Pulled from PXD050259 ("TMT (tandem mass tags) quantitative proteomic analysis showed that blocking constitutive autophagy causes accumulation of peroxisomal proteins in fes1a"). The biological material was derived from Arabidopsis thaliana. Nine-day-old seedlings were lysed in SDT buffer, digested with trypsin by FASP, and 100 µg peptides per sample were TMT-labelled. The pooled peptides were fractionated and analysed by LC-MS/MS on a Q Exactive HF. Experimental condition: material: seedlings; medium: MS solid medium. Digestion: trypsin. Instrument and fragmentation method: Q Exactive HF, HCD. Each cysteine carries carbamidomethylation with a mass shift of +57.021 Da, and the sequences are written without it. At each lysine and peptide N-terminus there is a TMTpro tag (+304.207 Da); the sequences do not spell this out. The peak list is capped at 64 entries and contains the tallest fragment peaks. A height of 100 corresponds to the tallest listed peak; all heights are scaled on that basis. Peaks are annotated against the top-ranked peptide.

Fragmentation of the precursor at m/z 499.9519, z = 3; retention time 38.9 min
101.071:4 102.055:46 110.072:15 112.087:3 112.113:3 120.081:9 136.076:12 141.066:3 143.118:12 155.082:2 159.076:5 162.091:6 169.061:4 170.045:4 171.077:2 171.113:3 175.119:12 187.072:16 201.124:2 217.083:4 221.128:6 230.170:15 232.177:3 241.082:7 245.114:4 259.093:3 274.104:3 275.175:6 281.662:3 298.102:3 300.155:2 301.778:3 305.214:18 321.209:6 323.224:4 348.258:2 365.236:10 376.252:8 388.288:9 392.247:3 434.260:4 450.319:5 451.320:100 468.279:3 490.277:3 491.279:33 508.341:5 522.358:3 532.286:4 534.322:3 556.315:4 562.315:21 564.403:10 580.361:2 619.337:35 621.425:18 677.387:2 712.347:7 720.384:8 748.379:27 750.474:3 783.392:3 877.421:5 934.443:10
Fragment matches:
E immonium 102.055
internal GL-CO 143.118
internal DA-CO 159.076
internal GL 171.113
internal DA 187.072
internal EE-H2O 241.082
internal EE 259.093
internal EGL 300.155
intact tag 305.214
a1 348.258
b1 376.252
y1 451.320
b2 491.279
a3 534.322
b3 562.315
y2 564.403
b4 619.337
y3 621.425
a5 720.384
b5 748.379
y4 750.474
b6 877.421
b7 934.443
Interpretation: ADAGEEGLK - 99%
Chemical formula: C52[13C]14H110N12[15N]4O22; Calculated mass: 1496.8332 Da; Error: +0.5 ppm; Share of listed intensity explained: 66%; Bonds covered: 8 of 8; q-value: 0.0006; Observed mass: 1496.834 Da; Stretches of unproven order: none